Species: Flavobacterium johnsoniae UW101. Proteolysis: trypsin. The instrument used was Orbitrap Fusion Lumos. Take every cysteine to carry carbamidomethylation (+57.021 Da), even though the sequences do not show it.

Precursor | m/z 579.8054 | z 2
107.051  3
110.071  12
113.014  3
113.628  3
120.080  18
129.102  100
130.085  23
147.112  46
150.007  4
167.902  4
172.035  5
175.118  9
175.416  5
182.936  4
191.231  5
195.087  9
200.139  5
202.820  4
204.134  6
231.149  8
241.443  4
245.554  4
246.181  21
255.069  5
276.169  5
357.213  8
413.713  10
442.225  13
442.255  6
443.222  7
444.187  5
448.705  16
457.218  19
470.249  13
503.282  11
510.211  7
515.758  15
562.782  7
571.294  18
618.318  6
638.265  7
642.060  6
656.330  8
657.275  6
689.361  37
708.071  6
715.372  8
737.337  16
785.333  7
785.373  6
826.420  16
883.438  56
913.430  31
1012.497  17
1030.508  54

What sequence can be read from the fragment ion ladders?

With a charge of 2+, the precursor at m/z 579.8054 amounts to 1157.596 Da as a neutral molecule.

The y ions, taken from the C-terminus, build up from water plus a proton (19.018):
y1 147.112: +128.094 = K
y2 246.181: +99.069 = V
y4 503.282: +257.101 = possibly A + W, or C(+57.02) + P, or E + Q
y5 689.361: +186.079 = W
y6 826.420: +137.059 = H
y7 883.438: +57.018 = G
y8 1030.508: +147.070 = F
The last y ion falls 128.10 short of MH+, which corresponds to K

With a proton (1.007) as the starting point, the b ladder from the N-terminus reads:
b2 276.169: +275.162 = possibly F + K
b4 470.249: +194.080 = possibly G + H
b5 656.330: +186.081 = W
b6 785.373: +129.043 = E
b7 913.430: +128.057 = Q
b8 1012.497: +99.067 = V
Difference between MH+ less water and the last b ion: 128.10 = K

The match is KFGHWEQVK (calculated mass 1157.598 Da).

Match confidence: 99%
Assigned peaks:
y1+ +K 147.112
y2+ +V 246.181
y4+ +EQ 503.282
y5+ +W 689.361
y6+ +H 826.420
y6++ 413.713
y7+ +G 883.438
y7++ 442.225
y8+ +F 1030.508
y8++ 515.758
b2+ +KF 276.169
b4+ +GH 470.249
b5+ +W 656.330
b6+ +E 785.373
b7+ +Q 913.430
b7++ 457.218
b8+ +V 1012.497
y1-H2O+ 129.102
y1-NH3+ 130.085
y3-NH3+ 357.213
b7-NH3++ 448.705
a4+ 442.255
p-NH3++ 571.294
internal GH 195.087
internal WEQ 444.187
internal GHWE 510.211
imm(H) 110.071
imm(F) 120.080